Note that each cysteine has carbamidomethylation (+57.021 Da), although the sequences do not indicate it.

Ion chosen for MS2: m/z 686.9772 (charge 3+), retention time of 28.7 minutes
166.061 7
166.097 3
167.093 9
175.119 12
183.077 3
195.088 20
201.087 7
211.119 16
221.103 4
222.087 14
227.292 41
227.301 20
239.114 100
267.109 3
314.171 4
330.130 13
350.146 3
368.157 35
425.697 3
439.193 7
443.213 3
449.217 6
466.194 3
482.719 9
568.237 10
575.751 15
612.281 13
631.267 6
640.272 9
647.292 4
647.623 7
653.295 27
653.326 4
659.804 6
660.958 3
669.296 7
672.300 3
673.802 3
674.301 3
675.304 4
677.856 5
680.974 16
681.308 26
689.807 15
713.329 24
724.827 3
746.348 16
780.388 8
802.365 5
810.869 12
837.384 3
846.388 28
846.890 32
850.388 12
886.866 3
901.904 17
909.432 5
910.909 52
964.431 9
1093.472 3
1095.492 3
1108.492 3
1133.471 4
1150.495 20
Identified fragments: nothing assigned
Interpretation: no confident match

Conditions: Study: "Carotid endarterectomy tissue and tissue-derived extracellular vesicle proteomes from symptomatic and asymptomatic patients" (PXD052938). Sample species: Homo sapiens. Protein cleavage by trypsin. Recorded with HCD fragmentation (instrument: Orbitrap Exploris 480).